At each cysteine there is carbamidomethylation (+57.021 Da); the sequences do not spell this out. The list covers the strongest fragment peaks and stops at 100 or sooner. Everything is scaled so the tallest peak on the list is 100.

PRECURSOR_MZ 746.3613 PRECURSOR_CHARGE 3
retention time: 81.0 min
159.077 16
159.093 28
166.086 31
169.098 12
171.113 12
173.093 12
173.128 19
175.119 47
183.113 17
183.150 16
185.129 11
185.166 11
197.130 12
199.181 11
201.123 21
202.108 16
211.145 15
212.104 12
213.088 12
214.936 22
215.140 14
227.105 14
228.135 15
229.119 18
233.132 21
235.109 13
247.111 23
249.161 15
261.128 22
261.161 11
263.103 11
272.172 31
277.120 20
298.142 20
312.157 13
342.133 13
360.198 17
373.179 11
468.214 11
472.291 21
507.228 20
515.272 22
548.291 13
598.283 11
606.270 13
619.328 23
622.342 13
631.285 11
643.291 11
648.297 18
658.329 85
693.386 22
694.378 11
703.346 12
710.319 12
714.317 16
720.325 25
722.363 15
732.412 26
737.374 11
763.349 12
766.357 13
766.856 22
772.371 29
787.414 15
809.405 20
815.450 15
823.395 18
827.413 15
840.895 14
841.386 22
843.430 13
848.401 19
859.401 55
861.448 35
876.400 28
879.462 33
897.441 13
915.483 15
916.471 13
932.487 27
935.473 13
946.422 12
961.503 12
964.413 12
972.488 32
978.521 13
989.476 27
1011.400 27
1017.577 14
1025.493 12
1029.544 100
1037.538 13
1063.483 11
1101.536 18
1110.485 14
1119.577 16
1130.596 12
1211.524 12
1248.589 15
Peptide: QQVEYPMLFELSNPSQGNR [98%]
PTMs: none
Molecular formula: C97H149N27O32S
Intensity explained: 21%
Bond coverage: 9 of 18
Protein: Uncharacterized protein (Esi_0009_0093, D8LTQ5)
Species: Ectocarpus siliculosus
Neutral mass: 2236.062 Da
Stretches of unproven order: Q1-Y5, P6-M7, P14-N18
Peak annotations: 658.329 is y6, 859.401 is y8, 175.119 is y1, 972.488 is y9, 772.371 is y7, 876.400 is b7, 989.476 is b8, 841.386 is y8-H2O, 848.401 is a7, 648.297 is b5, 1101.536 is y10, 1248.589 is y11, 468.214 is b4-NH3

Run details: Sample source (organism): Ectocarpus siliculosus. Recorded for this sample: strain: Ec32; material: histones from isolated nuclei; extract: acid-extracted histones, SDS-PAGE gel band, protease digest. The digestion used trypsin. How were the spectra acquired? On Q Exactive HF-X, using HCD.